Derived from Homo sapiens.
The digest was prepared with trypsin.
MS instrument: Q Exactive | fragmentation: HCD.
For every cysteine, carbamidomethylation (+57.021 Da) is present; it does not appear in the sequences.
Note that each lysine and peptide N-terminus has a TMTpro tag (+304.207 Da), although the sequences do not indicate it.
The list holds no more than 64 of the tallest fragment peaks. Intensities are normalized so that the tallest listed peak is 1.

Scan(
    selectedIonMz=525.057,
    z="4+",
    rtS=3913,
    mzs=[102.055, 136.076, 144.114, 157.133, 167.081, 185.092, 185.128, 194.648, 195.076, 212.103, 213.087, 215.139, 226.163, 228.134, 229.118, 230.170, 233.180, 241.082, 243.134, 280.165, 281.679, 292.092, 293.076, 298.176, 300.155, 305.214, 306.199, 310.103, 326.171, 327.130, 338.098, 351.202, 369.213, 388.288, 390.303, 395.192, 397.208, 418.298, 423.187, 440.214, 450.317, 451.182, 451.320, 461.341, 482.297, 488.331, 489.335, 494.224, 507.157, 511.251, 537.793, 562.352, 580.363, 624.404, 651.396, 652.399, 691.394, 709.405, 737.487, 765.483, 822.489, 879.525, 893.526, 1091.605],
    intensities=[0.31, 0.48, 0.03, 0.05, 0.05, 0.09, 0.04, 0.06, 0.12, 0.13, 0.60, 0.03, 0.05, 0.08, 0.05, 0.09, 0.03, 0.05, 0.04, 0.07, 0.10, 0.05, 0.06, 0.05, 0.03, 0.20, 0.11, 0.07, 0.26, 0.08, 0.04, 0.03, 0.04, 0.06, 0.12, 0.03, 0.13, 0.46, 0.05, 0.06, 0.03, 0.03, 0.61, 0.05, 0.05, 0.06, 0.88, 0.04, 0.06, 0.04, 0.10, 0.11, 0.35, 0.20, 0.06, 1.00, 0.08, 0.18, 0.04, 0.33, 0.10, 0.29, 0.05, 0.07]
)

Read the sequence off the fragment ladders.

From precursor m/z 525.057 and charge 4+, the neutral mass comes to 2096.199 Da.

y series | from C-terminus | start H2O + H+ (19.018):
y1 451.320: +432.302 = K(+304.21)
y2 580.363: +129.043 = E
y3 709.405: +129.042 = E
y4 822.489: +113.084 = L/I
y5 893.526: +71.037 = A
From: last y ion; to: whole peptide (MH+); difference: 1203.68 = an unassigned stretch

b series, read from the N-terminus, beginning at a proton (1.007):
b1 418.298: +417.291 = L/I with the terminal +304.21
b2 489.335: +71.037 = A
b3 652.399: +163.064 = Y
b4 765.483: +113.084 = L/I
b5 879.525: +114.042 = N
b7 1091.605: +212.080 = a gap consistent with D + P

Across the two ladders, b 1091.605 to the complement of y 893.526: 113.08 = L/I

Combined: LAYLN[212.080]LALEEK. These steps give only the mass of each gap. Any L could be I.

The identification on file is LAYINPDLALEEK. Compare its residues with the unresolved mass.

- PD: calculated 212.080, observed 212.080
Calculated mass 2096.201 Da; observed 2096.199 Da.

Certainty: confident, 99%
Explained peaks: 102.055 -> E immonium, 136.076 -> Y immonium, 157.133 -> int(LA-CO), 185.092 -> int(PD-CO), 185.128 -> int(LA), 212.103 -> int(NP), 213.087 -> int(PD), 215.139 -> int(LE-CO), 226.163 -> y1++, 228.134 -> int(IN), 229.118 -> int(DL), 243.134 -> int(LE), 281.679 -> y2-H2O++, 300.155 -> int(DLA), 305.214 -> cleaved tag, 326.171 -> int(PDL), 327.130 -> int(NPD), 390.303 -> a1, 397.208 -> int(PDLA), 418.298 -> b1, 440.214 -> int(INPD), 451.320 -> y1, 461.341 -> a2, 489.335 -> b2, 562.352 -> y2-H2O, 580.363 -> y2, 624.404 -> a3, 652.399 -> b3, 691.394 -> y3-H2O, 709.405 -> y3, 737.487 -> a4, 765.483 -> b4, 822.489 -> y4, 879.525 -> b5, 893.526 -> y5, 1091.605 -> b7